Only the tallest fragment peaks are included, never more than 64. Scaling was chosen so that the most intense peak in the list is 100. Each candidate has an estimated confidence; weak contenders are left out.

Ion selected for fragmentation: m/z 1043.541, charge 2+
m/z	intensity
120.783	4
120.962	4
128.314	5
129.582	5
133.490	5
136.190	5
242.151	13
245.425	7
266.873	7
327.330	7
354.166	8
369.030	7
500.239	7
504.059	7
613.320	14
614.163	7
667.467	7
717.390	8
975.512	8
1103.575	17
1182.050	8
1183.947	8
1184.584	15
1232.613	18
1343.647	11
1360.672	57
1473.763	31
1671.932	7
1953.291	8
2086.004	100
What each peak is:
- 242.151: int LQ
- 354.166: b3-H2O
- 500.239: b4
- 613.320: b5
- 975.512: y9
- 1103.575: y10
- 1232.613: y11
- 1343.647: y12-NH3
- 1360.672: y12
- 1473.763: y13
Shortlist:
- EELQLLQEQGSYVGEVVR(+10.01): 0.90
Modifications: a heavy SILAC label on R18
Molecular formula: C84[13C]6H146N20[15N]4O32
Calculated mass: 2085.0618 Da
Matched intensity: 45%
Cleavages seen: 6 of 17
Taxon: Homo sapiens
Observed mass: 2085.067 Da

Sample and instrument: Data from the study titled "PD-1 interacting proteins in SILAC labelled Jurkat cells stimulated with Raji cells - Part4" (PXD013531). Biological source: Homo sapiens. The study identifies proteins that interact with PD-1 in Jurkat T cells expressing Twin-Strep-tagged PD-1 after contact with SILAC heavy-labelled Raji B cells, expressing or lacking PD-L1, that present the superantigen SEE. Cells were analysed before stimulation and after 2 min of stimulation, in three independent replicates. The sample: strain: Jurkat T cells with heavy-labelled Raji B cells; material: PD-1-OST affinity-purified complexes from cell lysate; extract: Strep-Tactin affinity purification. Proteolysis: trypsin. The mass spectrometer used for acquisition was Orbitrap Fusion Lumos. Fragment m/z values are singly charged equivalents where a charge could be assigned, and as recorded otherwise.